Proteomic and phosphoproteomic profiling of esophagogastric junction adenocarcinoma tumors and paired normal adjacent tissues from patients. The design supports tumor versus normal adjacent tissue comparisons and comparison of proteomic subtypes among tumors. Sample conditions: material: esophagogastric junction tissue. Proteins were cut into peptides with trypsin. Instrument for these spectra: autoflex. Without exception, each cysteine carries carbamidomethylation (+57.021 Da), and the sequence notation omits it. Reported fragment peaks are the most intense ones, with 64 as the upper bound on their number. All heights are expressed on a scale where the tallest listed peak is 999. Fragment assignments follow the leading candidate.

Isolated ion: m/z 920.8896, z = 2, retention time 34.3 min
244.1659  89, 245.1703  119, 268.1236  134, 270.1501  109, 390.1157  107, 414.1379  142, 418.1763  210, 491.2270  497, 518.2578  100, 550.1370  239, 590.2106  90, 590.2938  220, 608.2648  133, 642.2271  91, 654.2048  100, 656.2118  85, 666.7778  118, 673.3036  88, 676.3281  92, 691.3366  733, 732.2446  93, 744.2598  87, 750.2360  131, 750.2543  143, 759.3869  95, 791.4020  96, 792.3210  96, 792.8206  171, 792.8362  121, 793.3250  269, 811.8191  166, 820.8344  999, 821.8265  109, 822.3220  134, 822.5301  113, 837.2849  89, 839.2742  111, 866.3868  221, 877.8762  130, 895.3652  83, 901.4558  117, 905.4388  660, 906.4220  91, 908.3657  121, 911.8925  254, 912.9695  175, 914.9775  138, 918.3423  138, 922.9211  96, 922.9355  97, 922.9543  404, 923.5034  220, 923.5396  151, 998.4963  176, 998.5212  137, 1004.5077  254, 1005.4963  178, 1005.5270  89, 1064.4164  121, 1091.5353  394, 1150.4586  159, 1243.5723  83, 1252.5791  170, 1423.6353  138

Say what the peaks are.
244.1659 is y2; 418.1763 is b4; 491.2270 is y4; 590.2938 is y5; 691.3366 is y6; 732.2446 is b7-H2O; 750.2543 is b7; 792.3210 is y14^2+; 792.8206 is y14^2+ isotope; 793.3250 is y14^2+ 2nd isotope; 811.8191 is y15-H2O^2+; 820.8344 is y15^2+; 837.2849 is b8; 905.4388 is y8; 911.8925 is precursor-H2O^2+; 918.3423 is b9-H2O; 1004.5077 is y9; 1091.5353 is y10; 1150.4586 is b11; 1423.6353 is y13

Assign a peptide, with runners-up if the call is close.
SIGCGDCSVDVTVCSPK 99%

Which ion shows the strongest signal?
m/z 820.8344 is assigned as y15^2+, that is, the last 15 residues (GCGDCSVDVTVCSPK), charge 2+.